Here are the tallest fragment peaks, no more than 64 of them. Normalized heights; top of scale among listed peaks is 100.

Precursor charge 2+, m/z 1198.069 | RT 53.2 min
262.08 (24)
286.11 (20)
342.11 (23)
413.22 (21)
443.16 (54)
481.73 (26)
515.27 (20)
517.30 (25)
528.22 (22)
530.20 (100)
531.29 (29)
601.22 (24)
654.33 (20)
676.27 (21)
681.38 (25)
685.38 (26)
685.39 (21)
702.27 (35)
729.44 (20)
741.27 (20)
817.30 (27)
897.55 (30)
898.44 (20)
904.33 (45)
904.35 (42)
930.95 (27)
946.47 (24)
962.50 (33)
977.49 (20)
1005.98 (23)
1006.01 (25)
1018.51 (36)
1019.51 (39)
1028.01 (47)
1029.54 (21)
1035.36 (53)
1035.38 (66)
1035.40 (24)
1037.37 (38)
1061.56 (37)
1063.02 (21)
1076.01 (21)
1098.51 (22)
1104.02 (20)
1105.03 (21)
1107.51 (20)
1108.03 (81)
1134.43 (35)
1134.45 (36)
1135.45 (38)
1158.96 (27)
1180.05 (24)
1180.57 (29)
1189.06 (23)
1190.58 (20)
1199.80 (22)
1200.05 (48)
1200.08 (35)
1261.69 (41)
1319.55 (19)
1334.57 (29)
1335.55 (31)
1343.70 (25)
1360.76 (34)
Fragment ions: -
Ranking: no confident match
Measured neutral mass: 2394.123 Da

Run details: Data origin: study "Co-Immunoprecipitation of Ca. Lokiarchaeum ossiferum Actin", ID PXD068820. The sample was prepared from Candidatus Lokiarchaeum ossiferum. Recorded for this sample: material: formaldehyde-crosslinked cell lysate; treatment: IgG beads (control); extract: immunoprecipitation, on-bead digest. The protein sample was treated with trypsin for digestion. MS instrument: timsTOF HT.